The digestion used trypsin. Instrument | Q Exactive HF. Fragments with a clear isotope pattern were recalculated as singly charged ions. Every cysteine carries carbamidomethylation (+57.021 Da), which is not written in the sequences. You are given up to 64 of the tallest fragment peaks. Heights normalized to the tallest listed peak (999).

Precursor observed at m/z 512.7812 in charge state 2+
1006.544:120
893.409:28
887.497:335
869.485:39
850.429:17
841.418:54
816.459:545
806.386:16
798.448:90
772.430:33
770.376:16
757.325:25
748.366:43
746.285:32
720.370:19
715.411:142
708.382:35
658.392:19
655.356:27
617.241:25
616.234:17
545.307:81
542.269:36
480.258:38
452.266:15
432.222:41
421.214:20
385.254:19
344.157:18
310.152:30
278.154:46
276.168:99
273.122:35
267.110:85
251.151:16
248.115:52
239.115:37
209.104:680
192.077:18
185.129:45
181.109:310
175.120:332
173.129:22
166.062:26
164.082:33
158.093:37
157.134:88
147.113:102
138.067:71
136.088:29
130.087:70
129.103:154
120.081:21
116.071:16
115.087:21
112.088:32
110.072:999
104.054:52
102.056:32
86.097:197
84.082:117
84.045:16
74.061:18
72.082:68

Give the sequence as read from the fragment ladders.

The precursor sits at m/z 512.7812 with charge 2+, so the neutral mass is 1023.548 Da.

Series: y; read from: C-terminus; start: water plus a proton (19.018):
y1 175.120: +156.102 = R
y? 432.222: +257.102 = possibly A + W, or C(+57.02) + P, or E + Q (order not shown)
y? 545.307: +113.085 = L/I
y? 658.392: +113.085 = L/I
y? 715.411: +57.019 = G
y? 816.459: +101.048 = T
y? 887.497: +71.038 = A
Remaining mass between the last y ion and MH+: 137.06 = H

For the b series, read from the N-terminus and start from a proton (1.007):
b2 209.104: +208.097 = possibly A + H (order not shown)
b3 310.152: +101.048 = T
b5 480.258: +170.106 = possibly A + V, or G + L/I (order not shown)

Combined: HATGLL(257.102 Da)R. These steps give only the mass of each gap. L = Leu or Ile.

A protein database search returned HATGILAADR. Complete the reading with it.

257.102 = AAD (calculated 257.101)
Its calculated mass is 1023.546 Da, and the precursor gives 1023.548.

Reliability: confident
Peak labels: 74.061 (T immonium) | 86.097 (L/I immonium) | 110.072 (H immonium) | 112.088 (R-17 immonium) | 157.134 (internal LA-28) | 158.093 (y1-17) | 175.120 (y1) | 181.109 (a2) | 185.129 (internal LA) | 209.104 (b2) | 273.122 (y2-17) | 310.152 (b3) | 344.157 (y3-17) | 432.222 (y4) | 452.266 (a5) | 480.258 (b5) | 545.307 (y5) | 658.392 (y6) | 715.411 (y7) | 798.448 (y8-18) | 816.459 (y8) | 869.485 (y9-18) | 887.497 (y9)